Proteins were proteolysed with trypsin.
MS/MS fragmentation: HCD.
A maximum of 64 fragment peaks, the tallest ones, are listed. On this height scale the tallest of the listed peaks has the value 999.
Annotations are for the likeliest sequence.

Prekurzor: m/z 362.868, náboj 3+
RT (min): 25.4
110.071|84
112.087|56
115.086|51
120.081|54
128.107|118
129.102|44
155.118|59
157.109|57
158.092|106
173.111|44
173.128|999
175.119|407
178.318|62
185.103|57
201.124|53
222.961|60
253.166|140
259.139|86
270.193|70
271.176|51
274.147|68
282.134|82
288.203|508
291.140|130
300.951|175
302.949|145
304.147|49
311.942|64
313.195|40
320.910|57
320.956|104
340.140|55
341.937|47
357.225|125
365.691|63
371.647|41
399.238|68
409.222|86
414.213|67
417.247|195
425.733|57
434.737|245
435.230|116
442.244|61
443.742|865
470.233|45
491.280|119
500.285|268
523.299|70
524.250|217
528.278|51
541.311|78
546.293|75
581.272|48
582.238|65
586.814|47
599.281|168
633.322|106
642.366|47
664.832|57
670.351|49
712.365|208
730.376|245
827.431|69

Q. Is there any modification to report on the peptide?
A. No.

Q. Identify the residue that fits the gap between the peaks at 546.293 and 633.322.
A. The two peaks differ by 87.029; this matches serine (S), residue mass 87.032.

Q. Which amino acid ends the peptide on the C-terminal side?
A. Arginine, symbol R.

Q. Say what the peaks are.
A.
- 175.119: y1 +R
- 288.203: y2 +L
- 417.247: y3 +E
- 546.293: y4 +E
- 633.322: y5 +S
- 730.376: y6 +P
- 365.691: y6^2
- 443.742: y7^2 +R
- 500.285: y8^2 +I
- 201.124: b2 +SI
- 357.225: b3 +R
- 541.311: b5 +PS
- 670.351: b6 +E
- 157.109: y1-H2O
- 158.092: y1-NH3
- 270.193: y2-H2O
- 271.176: y2-NH3
- 399.238: y3-H2O
- 528.278: y4-H2O
- 712.365: y6-H2O
- 434.737: y7-H2O^2
- 435.230: y7-NH3^2
- 491.280: y8-H2O^2
- 523.299: b5-H2O
- 173.128: a2
- 112.087: Imm-R-NH3

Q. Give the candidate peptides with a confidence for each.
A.
1. SIRPSEELR: confident

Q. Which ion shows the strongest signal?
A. The ion a2 accounts for m/z 173.128: the first 2 residues (SI), charge 1+, minus CO.

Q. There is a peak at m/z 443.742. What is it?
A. mz=443.742; ion=y7^2; description=the last 7 residues (RPSEELR), charge 2+

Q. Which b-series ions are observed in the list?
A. b2, b3, b5 and b6.